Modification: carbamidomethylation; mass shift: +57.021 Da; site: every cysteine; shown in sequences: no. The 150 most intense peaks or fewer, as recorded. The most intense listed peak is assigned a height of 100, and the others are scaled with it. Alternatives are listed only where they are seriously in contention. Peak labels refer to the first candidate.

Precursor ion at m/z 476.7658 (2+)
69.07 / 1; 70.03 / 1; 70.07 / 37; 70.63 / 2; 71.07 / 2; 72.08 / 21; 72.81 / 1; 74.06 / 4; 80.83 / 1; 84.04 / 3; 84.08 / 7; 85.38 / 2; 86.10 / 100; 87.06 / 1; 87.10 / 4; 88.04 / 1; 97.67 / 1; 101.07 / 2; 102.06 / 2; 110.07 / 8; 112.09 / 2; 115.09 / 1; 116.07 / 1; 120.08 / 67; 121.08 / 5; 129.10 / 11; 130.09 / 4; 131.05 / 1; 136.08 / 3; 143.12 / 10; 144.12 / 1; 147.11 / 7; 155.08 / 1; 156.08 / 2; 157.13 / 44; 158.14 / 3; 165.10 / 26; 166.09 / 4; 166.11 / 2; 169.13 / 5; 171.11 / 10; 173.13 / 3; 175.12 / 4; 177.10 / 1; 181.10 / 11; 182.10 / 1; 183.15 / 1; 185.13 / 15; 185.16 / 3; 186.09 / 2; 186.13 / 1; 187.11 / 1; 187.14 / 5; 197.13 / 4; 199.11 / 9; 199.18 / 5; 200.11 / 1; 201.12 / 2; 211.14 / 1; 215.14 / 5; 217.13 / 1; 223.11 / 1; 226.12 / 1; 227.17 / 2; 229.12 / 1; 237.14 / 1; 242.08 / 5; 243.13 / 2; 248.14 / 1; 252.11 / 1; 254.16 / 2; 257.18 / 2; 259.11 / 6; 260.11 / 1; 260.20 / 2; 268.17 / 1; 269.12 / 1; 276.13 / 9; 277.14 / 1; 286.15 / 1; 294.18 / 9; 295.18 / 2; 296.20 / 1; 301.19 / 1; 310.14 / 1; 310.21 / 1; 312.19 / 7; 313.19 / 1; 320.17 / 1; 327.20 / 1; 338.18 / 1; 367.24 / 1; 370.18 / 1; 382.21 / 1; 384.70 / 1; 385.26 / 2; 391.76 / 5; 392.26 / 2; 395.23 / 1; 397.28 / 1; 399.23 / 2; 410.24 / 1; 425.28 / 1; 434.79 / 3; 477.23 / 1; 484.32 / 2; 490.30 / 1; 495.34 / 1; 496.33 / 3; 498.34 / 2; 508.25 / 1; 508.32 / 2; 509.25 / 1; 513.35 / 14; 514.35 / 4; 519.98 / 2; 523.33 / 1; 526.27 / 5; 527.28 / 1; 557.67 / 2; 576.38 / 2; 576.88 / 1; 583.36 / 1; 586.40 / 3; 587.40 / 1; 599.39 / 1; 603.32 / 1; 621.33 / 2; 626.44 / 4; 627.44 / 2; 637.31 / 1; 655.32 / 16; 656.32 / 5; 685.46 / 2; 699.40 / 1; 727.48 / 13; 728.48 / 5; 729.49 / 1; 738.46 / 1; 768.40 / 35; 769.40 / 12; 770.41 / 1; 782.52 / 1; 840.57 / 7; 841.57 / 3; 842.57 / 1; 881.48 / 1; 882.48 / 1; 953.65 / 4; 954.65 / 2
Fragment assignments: immonium L/I = 86.10 | immonium F = 120.08 | a2 = 157.13 | y6 = 768.40 | y5 = 655.32 | b2 = 185.13 | y6 isotope = 769.40 | immonium F isotope = 121.08 | int(LE-CO) = 215.14 | y4 = 526.27 | y5 isotope = 656.32 | int(LL-CO) = 199.18 | immonium L/I isotope = 87.10 | y1 = 166.09 | immonium E-H2O = 84.04 | a2 isotope = 158.14 | immonium E = 102.06 | int(LER) = 399.23 | immonium R-NH3 = 112.09 | int(LL) = 227.17 | int(LE) = 243.13 | y2 = 223.11 | y4 isotope = 527.28 | y7 = 881.48 | int(ER) = 286.15 | b2 isotope = 186.13 | y5-H2O = 637.31 | y4-NH3 = 509.25 | y6^2+ = 384.70 | b5 = 583.36 | y7 isotope = 882.48 | y6 2nd isotope = 770.41 | y3 = 370.18
Possible sequences:
  ALLERFGF, probability 99%
Modified residues: none
Elemental formula: C46H69N11O11
Error: -0.8 ppm
Observed mass: 951.517 Da
Cleavage: one end was not made by the enzyme

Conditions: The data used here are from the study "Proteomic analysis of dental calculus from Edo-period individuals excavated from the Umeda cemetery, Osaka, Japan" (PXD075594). Recorded for this sample: organism: Homo sapiens; material: dental calculus (archaeological). Digestion: trypsin. Recorded with HCD fragmentation (instrument: Q Exactive Plus).